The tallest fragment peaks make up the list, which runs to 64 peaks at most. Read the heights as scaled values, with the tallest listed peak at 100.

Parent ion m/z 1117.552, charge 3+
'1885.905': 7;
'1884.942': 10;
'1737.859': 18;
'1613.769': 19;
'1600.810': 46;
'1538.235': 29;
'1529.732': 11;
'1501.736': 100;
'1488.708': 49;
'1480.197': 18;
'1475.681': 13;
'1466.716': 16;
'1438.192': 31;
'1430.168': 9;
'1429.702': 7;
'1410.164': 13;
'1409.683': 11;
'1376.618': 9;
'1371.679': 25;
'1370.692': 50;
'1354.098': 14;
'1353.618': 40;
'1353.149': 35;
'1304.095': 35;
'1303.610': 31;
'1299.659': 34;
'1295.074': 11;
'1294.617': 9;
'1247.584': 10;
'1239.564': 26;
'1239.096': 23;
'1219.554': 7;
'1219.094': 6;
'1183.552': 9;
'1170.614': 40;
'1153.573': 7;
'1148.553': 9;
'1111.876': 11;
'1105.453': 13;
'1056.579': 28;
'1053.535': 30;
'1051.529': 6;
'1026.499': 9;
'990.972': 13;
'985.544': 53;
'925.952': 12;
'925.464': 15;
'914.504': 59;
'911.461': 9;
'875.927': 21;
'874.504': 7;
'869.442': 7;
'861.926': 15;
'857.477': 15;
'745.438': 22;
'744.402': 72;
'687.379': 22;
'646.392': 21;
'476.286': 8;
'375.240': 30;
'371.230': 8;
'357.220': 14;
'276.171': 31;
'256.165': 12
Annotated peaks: 687.38 [y7], 744.40 [y8 +G], 857.48 [y9 +I], 914.50 [y10 +G], 985.54 [y11 +A], 1056.58 [y12 +A], 1170.61 [y13 +N], 1299.66 [y14 +E], 1370.69 [y15 +A], 1501.74 [y16 +M], 1600.81 [y17 +V], 1737.86 [y18 +H], 869.44 [y18^2], 1884.94 [y19 +F], 1239.10 [y24^2], 1303.61 [y25^2 +E], 1353.15 [y26^2 +V], 1409.68 [y27^2 +L], 1438.19 [y28^2 +G], 1538.24 [y30^2 +VT], 276.17 [b2 +FK], 375.24 [b3 +V], 476.29 [b4 +T], 646.39 [b6 +GL], 874.50 [b8 +VE], 1466.72 [b13], 1613.77 [b14 +F], 875.93 [b15^2 +H], 925.46 [b16^2 +V], 990.97 [b17^2 +M], 1026.50 [b18^2 +A], 1183.55 [b21^2 +ENA], 1219.09 [b22^2 +A], 1247.58 [b23^2 +G], 1488.71 [b29^2], 357.22 [y3-H2O], 1294.62 [y25-H2O^2], 1295.07 [y25-NH3^2], 1429.70 [y28-NH3^2], 1529.73 [y30-NH3^2], 1480.20 [b29-NH3^2], 1111.88 [prec-NH3^3], 371.23 [int(VTGL)]
Best hit: FKVTGLVEGNEYEFHVMAENAAGIGPASGISR
Probability correct: 0.99
Mods: none | Calculated mass: 3349.6401 Da | Share of listed intensity explained: 76%

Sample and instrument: The sample material stems from Mus musculus. The study asks whether the muscle-specific E3 ubiquitin ligase MuRF1 is required for muscle wasting caused by pancreatic cancer. Wild-type and MuRF1 knockout mice received orthotopic KPC pancreatic tumor cells or saline (sham), and tibialis anterior muscles were collected over tumor progression. This dataset covers the ubiquitinome, measured on pooled muscle samples per group. Recorded for this sample: material: tibialis anterior muscle (pooled); extract: diGly (K-ε-GG) ubiquitin remnant peptide enrichment. The digestion used trypsin. The measurements used Orbitrap Fusion Lumos as the mass spectrometer and HCD for fragmentation.